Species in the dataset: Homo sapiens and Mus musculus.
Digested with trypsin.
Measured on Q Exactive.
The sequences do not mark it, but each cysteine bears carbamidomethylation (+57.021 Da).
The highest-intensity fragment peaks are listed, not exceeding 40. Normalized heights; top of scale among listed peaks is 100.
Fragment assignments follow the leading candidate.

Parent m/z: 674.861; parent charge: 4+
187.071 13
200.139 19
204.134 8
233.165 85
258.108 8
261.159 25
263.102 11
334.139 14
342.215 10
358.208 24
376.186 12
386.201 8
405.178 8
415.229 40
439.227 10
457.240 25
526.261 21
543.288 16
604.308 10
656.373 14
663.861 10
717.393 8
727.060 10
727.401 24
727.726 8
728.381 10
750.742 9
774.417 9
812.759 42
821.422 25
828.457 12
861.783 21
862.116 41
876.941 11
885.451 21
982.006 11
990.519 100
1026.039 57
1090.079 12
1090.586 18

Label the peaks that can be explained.
* 204.134 = y2+
* 358.208 = y4+
* 415.229 = y5+
* 543.288 = y6+
* 656.373 = y7+
* 828.457 = y9+
* 663.861 = y13++
* 728.381 = y14++
* 821.422 = y15++
* 990.519 = y18++
* 1026.039 = y19++
* 1090.079 = y20++
* 727.060 = y20+++
* 750.742 = y21+++
* 774.417 = y22+++
* 861.783 = y24+++
* 261.159 = b2+
* 376.186 = b3+
* 717.393 = b7+
* 885.451 = b15++
* 812.759 = b22+++
* 526.261 = y6-NH3+
* 982.006 = y18-NH3++
* 876.941 = b15-NH3++
* 233.165 = a2+
* 187.071 = int(DA)
* 200.139 = int(AK)
* 258.108 = int(DAA)
* 263.102 = int(FD)
* 334.139 = int(FDA)
* 342.215 = int(AAKA)
* 386.201 = int(DAAK)
* 405.178 = int(FDAA)
* 727.401 = y20+++ M+1
* 862.116 = y24+++ M+1
* 1090.586 = y20++ M+1

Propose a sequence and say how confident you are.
{"IFDAAKAPIQWEERNVTAIQGPGGK": "99%"}

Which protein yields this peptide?
Isocitrate dehydrogenase [NAD] subunit alpha, mitochondrial (IDH3A, P50213, Homo sapiens), residues 53 to 77; number of other genes with the same peptide: 1.

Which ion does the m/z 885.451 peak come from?
m/z: 885.451 | Ion: b15++ | Description: the first 15 residues (IFDAAKAPIQWEERN), charge 2+

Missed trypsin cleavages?
Yes, 2: after K6 and R14.